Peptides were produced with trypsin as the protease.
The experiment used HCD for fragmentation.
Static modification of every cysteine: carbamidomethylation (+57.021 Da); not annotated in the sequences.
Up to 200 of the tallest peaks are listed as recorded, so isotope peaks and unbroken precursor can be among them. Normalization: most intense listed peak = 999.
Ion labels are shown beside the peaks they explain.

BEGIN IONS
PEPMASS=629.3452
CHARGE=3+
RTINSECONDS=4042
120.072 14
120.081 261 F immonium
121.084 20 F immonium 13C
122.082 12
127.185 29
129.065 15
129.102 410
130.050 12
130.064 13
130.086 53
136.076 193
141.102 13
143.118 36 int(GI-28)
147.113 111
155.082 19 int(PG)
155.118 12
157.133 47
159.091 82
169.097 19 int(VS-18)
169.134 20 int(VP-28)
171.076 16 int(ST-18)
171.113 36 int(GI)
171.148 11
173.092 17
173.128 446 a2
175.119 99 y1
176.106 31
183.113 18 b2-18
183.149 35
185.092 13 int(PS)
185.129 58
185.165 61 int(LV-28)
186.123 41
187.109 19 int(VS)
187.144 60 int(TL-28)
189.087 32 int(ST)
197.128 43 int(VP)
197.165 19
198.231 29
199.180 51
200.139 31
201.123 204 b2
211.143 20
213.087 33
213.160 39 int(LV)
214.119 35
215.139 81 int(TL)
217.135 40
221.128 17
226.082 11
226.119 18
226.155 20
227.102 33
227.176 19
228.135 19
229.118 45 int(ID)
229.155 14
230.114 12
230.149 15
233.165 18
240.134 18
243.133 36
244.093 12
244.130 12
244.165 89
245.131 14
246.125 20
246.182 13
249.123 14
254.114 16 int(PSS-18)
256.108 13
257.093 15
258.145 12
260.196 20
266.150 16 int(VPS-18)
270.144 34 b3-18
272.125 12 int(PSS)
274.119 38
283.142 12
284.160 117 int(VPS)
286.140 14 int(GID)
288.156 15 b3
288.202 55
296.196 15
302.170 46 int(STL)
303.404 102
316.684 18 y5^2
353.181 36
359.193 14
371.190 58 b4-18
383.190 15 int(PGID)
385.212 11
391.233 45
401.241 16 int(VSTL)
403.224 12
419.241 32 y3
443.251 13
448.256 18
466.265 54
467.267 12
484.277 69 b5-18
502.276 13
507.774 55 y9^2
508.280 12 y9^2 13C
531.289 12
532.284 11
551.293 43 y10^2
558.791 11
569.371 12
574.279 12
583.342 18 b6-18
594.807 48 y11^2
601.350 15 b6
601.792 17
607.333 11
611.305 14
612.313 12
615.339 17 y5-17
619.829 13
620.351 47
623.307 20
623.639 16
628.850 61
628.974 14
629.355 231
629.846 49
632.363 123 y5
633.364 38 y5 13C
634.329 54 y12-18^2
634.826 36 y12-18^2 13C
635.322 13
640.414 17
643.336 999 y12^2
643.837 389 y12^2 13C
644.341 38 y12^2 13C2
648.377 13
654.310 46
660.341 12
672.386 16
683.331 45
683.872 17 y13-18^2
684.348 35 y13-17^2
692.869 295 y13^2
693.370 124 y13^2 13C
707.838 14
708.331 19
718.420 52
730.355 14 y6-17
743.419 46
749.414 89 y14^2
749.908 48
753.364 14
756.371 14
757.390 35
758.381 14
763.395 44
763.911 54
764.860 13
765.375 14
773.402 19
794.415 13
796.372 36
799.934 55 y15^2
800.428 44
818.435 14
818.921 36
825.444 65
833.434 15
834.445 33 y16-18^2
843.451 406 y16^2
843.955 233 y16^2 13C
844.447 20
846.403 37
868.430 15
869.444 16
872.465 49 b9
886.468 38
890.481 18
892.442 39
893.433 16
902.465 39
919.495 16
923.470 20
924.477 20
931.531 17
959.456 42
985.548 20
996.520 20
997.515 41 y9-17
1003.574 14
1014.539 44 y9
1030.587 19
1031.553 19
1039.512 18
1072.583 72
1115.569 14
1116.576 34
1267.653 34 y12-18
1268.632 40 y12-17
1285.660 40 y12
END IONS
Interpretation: TVSTLVPSSPGIDGRPFR
Probability correct: 0.99
Chemical formula: C83H136N24O26
Intensity explained: 56%
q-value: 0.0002
Observed mass: 1885.014 Da
Residues the ladder does not order: T1-V2, P10-D13, G14-R15, P16-F17